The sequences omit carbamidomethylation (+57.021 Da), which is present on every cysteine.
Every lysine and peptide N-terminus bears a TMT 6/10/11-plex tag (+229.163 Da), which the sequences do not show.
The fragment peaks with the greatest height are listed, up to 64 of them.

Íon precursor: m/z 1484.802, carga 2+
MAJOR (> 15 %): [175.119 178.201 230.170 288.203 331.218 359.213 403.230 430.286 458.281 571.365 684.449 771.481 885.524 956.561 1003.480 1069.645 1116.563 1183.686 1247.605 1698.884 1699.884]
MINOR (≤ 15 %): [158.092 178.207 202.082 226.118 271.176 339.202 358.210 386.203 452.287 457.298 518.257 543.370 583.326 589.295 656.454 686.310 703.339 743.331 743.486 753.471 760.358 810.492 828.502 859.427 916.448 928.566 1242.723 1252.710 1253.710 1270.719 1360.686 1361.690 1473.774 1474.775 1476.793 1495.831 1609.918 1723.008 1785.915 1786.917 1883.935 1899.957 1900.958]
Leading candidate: EVILSGGAINSPQLLMLSGVGNADDLR
Match confidence: near certain, 99%
Modified residues: only the fixed ones | Elemental formula: C125[13C]4H219N34[15N]O42S | Theoretical neutral mass: 2967.5902 Da | Bonds covered: 25 of 26 | Protein match: Choline dehydrogenase, mitochondrial (Chdh, Q8BJ64) | Residues: 293-319 | Order taken from the database: P12-Q13
Ion assignments: 158.09 = y1-NH3; 175.12 = y1; 202.08 = int(NS); 226.12 = int(PQ); 230.17 = intact tag; 271.18 = y2-NH3; 288.20 = y2; 331.22 = a1; 339.20 = int(PQL); 359.21 = b1; 386.20 = y3-NH3; 403.23 = y3; 430.29 = a2; 452.29 = int(PQLL); 458.28 = b2; 518.26 = y4; 543.37 = a3; 571.37 = b3; 583.33 = int(PQLLM); 589.30 = y5; 656.45 = a4; 684.45 = b4; 686.31 = y6-NH3; 703.34 = y6; 743.33 = y7-NH3; 743.49 = a5; 753.47 = b5-H2O; 760.36 = y7; 771.48 = b5; 810.49 = b6-H2O; 828.50 = b6; 859.43 = y8; 885.52 = b7; 916.45 = y9; 928.57 = a8; 956.56 = b8; 1003.48 = y10; 1069.65 = b9; 1116.56 = y11; 1183.69 = b10; 1242.72 = a11; 1247.61 = y12; 1252.71 = b11-H2O; 1253.71 = b11-H2O isotope; 1270.72 = b11; 1360.69 = y13; 1361.69 = y13 isotope; 1473.77 = y14; 1474.78 = y14 isotope; 1495.83 = b13; 1698.88 = y16; 1699.88 = y16 isotope; 1785.92 = y17; 1786.92 = y17 isotope; 1899.96 = y18

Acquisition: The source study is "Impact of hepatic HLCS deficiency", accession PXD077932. Sample origin: Mus musculus. Sample details: run type: fraction series; material: liver; genotype: Hlcs floxed; time: 24 h fasted; tmt mix: eGFP-injected control and iCre-injected Hlcs liver knockout; fraction: 10. Cleaved with trypsin. MS/MS on Orbitrap Fusion Lumos, fragmentation by HCD.